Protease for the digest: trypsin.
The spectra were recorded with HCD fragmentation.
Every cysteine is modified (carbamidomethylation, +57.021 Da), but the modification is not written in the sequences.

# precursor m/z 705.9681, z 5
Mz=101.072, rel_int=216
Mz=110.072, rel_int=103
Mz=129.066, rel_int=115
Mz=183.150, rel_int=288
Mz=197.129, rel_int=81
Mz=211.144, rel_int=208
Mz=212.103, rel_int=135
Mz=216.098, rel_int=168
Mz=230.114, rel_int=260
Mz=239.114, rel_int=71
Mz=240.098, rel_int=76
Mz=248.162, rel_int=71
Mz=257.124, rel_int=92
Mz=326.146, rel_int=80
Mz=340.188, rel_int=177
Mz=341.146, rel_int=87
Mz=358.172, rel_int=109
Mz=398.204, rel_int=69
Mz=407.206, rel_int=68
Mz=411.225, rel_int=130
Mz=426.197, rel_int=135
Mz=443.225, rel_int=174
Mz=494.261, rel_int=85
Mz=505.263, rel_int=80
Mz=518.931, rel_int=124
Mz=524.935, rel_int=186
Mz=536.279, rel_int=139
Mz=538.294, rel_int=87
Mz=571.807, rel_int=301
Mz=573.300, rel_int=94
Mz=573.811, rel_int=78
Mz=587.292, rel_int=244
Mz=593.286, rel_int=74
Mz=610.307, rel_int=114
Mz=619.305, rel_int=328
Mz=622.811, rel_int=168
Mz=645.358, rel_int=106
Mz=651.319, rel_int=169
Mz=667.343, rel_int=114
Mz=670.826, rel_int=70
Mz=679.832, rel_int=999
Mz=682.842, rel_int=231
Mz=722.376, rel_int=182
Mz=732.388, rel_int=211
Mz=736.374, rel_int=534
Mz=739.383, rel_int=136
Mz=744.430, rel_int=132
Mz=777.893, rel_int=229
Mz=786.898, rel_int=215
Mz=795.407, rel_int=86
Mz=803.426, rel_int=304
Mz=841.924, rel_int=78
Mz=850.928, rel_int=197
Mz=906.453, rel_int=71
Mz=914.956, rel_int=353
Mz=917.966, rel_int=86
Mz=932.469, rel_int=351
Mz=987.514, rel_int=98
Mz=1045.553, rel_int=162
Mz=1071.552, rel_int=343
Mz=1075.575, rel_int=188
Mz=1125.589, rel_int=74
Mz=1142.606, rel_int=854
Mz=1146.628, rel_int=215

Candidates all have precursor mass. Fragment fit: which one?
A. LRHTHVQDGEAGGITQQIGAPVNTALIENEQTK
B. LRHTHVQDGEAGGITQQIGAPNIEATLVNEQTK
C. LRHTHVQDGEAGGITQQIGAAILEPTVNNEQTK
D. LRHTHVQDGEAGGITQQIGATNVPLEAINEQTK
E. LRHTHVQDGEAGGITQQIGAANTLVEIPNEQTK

D
Count of matched b and y ions: 19 for A, 17 for B, 17 for C, 24 for D and 17 for E.

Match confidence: 0.99
Peak labels: 679.83 (b13++), 1142.61 (y10+), 736.37 (b14++), 914.96 (b17++), 932.47 (y8+), 619.31 (y5+), 803.43 (y7+), 571.81 (y10++), 183.15 (int PL-CO), 230.11 (int TQ), 587.29 (b10++), 777.89 (b15-H2O++), 101.07 (imm. Q), 786.90 (b15++), 732.39 (y6+), 211.14 (int PL), 850.93 (b16++), 1075.58 (y20-H2O++), 524.94 (b15+++), 340.19 (int PLE), 651.32 (b12++), 622.81 (b11++), 216.10 (int TN), 1045.55 (y9+), 212.10 (int TQ-H2O), 744.43 (b6+), 411.23 (int PLEA), 129.07 (int AG), 610.31 (b17+++), 358.17 (int TQQ), 645.36 (b5+), 110.07 (imm. H), 987.51 (b8+), 257.12 (int QQ), 795.41 (b23+++), 494.26 (b8++), 197.13 (int VP), 505.26 (y4+), 841.92 (b16-H2O++), 1125.59 (y10-NH3+), 248.16 (y2+), 239.11 (int HT), 670.83 (b13-H2O++)